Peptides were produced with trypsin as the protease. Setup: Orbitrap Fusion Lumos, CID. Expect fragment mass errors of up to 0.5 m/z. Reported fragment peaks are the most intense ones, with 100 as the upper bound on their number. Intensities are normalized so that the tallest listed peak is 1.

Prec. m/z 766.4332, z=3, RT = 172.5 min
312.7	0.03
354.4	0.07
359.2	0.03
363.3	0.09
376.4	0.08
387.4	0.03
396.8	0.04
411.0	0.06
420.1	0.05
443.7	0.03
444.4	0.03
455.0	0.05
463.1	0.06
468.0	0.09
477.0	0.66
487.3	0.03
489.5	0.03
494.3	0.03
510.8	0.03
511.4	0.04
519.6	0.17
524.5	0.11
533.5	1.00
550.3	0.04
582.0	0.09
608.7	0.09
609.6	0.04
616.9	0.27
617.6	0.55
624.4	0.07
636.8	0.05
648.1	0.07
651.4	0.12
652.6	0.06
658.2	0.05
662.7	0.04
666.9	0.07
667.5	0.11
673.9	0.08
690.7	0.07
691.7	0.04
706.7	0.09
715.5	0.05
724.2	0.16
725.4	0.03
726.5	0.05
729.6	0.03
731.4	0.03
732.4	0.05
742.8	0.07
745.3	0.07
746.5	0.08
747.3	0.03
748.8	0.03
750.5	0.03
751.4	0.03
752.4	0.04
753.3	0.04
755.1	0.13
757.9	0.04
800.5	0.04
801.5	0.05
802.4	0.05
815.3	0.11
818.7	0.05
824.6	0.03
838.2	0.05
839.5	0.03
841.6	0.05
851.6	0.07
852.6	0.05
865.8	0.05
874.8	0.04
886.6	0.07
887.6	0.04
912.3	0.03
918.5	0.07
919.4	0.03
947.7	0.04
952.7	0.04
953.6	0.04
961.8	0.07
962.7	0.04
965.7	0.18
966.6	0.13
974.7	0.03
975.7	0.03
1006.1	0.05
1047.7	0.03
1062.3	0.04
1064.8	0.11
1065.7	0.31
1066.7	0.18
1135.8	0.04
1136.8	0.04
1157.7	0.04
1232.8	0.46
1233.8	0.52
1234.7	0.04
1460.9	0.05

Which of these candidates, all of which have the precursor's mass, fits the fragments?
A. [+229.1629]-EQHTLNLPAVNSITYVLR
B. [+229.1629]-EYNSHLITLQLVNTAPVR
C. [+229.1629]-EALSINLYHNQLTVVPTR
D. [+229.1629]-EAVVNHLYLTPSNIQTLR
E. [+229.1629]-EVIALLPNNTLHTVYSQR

A ([+229.1629]-EQHTLNLPAVNSITYVLR).

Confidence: 99%
Fragment annotation:
ion	m/z
b1	359.2
b4(2+)	363.3
y3	387.4
b6-H2O(2+)	468.0
b6(2+)	477.0
b2	487.3
b8(2+)	582.0
b9-H2O(2+) or y11-NH3(2+)	608.7
y11(2+)	616.9
b9(2+)	617.6
b3	624.4
y5	651.4
b11(2+)	724.2
y6-H2O	746.5
y6-H2O+i	747.3
b13-H2O(2+)	815.3
y7	851.6
b6	952.7
y8	965.7
y8+i	966.6
b17(2+)	1062.3
y9	1064.8
b7	1065.7
b7+i	1066.7
y10	1135.8
y11	1232.8
b9	1233.8
b9+i	1234.7